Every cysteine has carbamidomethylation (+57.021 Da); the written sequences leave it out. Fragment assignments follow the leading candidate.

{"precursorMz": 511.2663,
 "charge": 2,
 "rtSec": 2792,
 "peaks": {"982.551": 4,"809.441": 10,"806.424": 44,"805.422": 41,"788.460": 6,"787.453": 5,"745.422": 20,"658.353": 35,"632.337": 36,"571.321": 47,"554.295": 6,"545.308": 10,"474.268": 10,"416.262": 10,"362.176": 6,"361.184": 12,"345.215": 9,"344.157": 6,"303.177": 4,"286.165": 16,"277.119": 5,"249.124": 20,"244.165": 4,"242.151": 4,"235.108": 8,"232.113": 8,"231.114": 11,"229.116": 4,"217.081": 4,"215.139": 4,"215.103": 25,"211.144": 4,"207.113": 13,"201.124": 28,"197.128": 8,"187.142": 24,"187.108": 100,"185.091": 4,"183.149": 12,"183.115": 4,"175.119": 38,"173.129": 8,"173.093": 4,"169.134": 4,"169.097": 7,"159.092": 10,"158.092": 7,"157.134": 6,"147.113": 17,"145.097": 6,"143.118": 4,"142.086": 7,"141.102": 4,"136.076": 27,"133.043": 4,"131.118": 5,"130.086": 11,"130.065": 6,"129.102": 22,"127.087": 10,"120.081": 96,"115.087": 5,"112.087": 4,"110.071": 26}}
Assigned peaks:
175.119 y1 +R
303.177 y2 +Q
416.262 y3 +L
545.308 y4 +E
632.337 y5 +S
745.422 y6 +L
277.119 b2 +EF
158.092 y1-NH3
249.124 a2
112.087 imm R-NH3
120.081 imm F
Best candidate: EFLSELQR (90%)
Molecular formula: C45H72N12O15 | Error: -5.8 ppm | Share of listed intensity explained: 26% | Measured neutral mass: 1020.518 Da | Residues the ladder does not order: E1-F2
Likely also present: DVFSPIGER (2+), giving b2 215.103, y3 361.184, y4 474.268, y5 571.321, y6 658.353, y7 805.422

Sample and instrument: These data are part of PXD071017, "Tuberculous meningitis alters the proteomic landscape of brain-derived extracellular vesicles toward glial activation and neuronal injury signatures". Taxonomy: Oryctolagus cuniculus. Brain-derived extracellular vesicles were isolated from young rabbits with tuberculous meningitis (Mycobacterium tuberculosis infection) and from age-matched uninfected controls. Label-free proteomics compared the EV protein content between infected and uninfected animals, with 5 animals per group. Experimental condition: material: brain-derived extracellular vesicles. The proteins underwent trypsin digestion. Instrument for these spectra: Orbitrap Exploris 240.